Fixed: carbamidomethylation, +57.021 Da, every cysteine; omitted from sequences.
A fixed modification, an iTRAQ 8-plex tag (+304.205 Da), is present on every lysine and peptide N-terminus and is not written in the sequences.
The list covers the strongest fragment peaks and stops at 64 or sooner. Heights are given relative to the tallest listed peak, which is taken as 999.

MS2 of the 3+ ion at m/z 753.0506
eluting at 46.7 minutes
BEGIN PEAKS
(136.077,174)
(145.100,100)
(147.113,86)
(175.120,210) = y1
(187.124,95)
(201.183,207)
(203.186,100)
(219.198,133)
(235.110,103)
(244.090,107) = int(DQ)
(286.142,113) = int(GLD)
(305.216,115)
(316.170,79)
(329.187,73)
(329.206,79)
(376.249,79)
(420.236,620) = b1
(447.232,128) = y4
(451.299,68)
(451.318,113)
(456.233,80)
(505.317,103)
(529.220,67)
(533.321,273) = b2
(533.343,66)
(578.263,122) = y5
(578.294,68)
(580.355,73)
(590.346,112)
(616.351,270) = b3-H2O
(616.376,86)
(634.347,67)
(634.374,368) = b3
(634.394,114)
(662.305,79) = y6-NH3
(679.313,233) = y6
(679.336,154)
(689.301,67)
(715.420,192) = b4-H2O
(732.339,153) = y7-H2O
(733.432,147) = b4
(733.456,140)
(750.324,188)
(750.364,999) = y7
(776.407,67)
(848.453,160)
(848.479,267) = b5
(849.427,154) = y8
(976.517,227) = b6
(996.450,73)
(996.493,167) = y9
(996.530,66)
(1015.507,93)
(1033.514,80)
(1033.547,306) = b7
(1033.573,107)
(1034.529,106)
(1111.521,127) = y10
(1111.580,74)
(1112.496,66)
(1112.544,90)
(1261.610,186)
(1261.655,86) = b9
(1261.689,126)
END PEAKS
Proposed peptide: DLTVDQGLDFVATMNSAR
Posterior probability: 99%
Modified residues: only the fixed ones
Formula: C89[13C]7H157N26[15N]O33S
Calculated mass: 2256.1363 Da
Share of listed intensity explained: 56%
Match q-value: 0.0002
Precursor neutral mass: 2256.130 Da

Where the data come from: The sample was taken from Arachis hypogaea. The sample: run type: fraction series; material: shell; extract: high-pH reversed-phase peptide fraction; itraq channels: mixed treatment conditions. Proteolysis: trypsin. Measured on TripleTOF 5600.